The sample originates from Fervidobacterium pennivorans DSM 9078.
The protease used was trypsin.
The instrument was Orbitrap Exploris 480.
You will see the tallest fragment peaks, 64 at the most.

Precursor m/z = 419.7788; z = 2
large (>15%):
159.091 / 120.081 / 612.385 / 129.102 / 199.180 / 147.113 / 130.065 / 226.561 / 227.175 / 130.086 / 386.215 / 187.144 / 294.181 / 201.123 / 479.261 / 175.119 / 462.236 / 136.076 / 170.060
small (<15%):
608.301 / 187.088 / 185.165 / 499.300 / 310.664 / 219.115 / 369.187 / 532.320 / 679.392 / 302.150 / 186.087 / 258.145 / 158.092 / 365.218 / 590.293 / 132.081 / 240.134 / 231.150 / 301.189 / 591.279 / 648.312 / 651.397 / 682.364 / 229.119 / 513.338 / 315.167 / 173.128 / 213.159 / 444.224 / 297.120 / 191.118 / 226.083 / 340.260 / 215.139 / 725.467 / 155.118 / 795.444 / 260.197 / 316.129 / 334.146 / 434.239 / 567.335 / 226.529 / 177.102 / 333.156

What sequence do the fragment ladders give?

The 2+ precursor ion, m/z 419.7788, has neutral mass 837.543 Da.

With water plus a proton (19.018) as the starting point, the y ladder from the C-terminus reads:
y1 175.119: +156.101 = R
y3 386.215: +211.096 = possibly N + P
y4 499.300: +113.085 = L/I
y5 612.385: +113.085 = L/I
y6 725.467: +113.082 = L/I
From the last y ion up to MH+: 113.08 = L/I

b series, N-terminal end first, starting from the mass of a proton (1.007):
b2 227.175: +226.168 = maybe L/I + L/I
b3 340.260: +113.085 = L/I

From these steps alone: LLLL<gap 211.096>R. Mass does not tell L from I, so L stands for either.

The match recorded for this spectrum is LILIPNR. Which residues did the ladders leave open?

Gap 211.096 -> PN (211.096)
The peptide's calculated mass is 837.544 Da.

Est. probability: 95%
Peak annotations:
612.385: y5
199.180: a2
227.175: b2
386.215: y3
175.119: y1
499.300: y4
369.187: y3-NH3
158.092: y1-NH3
340.260: b3
725.467: y6
Probably mixed in: KEGFWENAFK (3+, m/z 419.21): y1 147.113, b2 258.145, y2 294.181, b3 315.167, y3 365.218, b4 462.236, y4 479.261, y5 608.301, b5 648.312